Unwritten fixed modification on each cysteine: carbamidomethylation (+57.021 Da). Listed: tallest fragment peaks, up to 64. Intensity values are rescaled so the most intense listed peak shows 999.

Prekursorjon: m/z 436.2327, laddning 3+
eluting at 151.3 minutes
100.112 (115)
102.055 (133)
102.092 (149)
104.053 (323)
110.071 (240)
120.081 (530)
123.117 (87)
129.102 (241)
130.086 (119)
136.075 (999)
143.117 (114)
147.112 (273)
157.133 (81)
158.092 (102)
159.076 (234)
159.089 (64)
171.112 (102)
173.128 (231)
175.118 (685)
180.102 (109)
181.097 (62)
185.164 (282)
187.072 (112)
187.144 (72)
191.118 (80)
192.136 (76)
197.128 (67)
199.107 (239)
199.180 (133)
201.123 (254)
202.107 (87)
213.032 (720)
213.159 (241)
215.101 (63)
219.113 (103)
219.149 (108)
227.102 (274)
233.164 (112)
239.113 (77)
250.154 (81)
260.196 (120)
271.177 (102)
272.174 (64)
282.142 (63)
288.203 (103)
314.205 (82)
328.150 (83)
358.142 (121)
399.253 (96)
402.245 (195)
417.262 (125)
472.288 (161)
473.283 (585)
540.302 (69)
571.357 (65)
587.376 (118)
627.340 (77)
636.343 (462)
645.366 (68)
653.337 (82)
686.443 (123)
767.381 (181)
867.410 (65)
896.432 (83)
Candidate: VLTPEMYANLR - 0.99
Elemental formula: C58H95N15O17S
Calculated mass: 1305.6751 Da
Mass error: +0.9 ppm
Share of listed intensity explained: 43%
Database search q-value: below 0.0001
Protein: creatine kinase (ckbb, Q8AY63)
Residues: 33-43
Taxon: Danio rerio
Residues whose order the peaks leave open: V1-L2
Matched peaks: 136.075 = immonium Y | 175.118 = y(1) | 473.283 = y(4) | 636.343 = y(5) | 104.053 = immonium M | 185.164 = a(2) | 213.159 = b(2) | 402.245 = y(3) | 767.381 = y(6) | 102.055 = immonium E | 358.142 = internal-PEM | 288.203 = y(2) | 271.177 = y(2)-NH3 | 158.092 = y(1)-NH3 | 328.150 = internal-TPE | 896.432 = y(7) | 314.205 = b(3) | 653.337 = b(6)-H2O | 540.302 = b(5)

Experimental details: Species sampled: Danio rerio. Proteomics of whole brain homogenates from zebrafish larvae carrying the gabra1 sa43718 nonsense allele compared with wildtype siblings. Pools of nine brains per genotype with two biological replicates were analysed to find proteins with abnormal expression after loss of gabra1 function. TCA precipitation, PreOmics iST tryptic digestion, C18 nanoLC (180 min gradient), Q Exactive Plus DDA top10 positive mode, label-free spectral counts. Sample details: material: whole brain homogenate. Cleavage enzyme: trypsin.